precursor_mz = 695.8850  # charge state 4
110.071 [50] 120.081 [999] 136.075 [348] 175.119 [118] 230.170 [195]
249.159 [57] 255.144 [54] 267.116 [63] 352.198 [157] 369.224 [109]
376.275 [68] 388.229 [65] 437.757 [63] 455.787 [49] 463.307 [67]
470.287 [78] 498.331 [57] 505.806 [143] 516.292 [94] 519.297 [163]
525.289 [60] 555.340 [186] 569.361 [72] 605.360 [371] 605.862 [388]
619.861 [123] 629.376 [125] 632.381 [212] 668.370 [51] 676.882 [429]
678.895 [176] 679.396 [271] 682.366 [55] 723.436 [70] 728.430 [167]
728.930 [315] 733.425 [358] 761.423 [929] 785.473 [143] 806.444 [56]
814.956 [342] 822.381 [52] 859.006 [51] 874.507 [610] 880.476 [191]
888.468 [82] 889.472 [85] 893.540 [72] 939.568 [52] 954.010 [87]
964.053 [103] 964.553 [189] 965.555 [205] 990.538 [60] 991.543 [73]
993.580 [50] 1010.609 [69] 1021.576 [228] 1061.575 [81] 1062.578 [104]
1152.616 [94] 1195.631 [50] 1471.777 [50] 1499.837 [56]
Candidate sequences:
- (tmt)-TTSLELFMYLNEVAGK(tmt)HGVGR (prob. 99%)
Molecular formula: C119[13C]8H204N30[15N]2O35S
Calculated mass: 2779.5097 Da
Mass error: +0.4 ppm
Bond coverage: 15 of 20
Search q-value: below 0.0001
Taxon: Mus musculus
Neutral mass: 2779.511 Da
Annotation: 110.071 [Imm-H] | 120.081 [Imm-F] | 136.075 [Imm-Y] | 175.119 [y1] | 230.170 [whole tag] | 388.229 [y4] | 470.287 [y7^2] | 505.806 [y8^2] | 519.297 [b3] | 525.289 [y5] | 555.340 [y9^2] | 619.861 [y10^2] | 632.381 [b4] | 668.370 [y11-17^2] | 676.882 [y11^2] | 733.425 [y12^2] | 761.423 [b5] | 806.444 [y13-17^2] | 814.956 [y13^2] | 874.507 [b6] | 880.476 [y14^2] | 939.568 [y7] | 954.010 [y15^2] | 993.580 [y8-17] | 1010.609 [y8] | 1021.576 [b7] | 1152.616 [b8]
Probably mixed in: (tmt)-SLRPGVAIADFVIFPPR [z=3] - 369.224 [y3] | 516.292 [y4] | 629.376 [y5] | 990.538 [y8] | 1061.575 [y9]

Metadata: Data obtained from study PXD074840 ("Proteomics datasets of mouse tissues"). Sample origin: Mus musculus. The sample: strain: C57BL/6N; sex: male and female mixed in TMT set. The proteins were cleaved with trypsin. Setup: Orbitrap Exploris 240, HCD.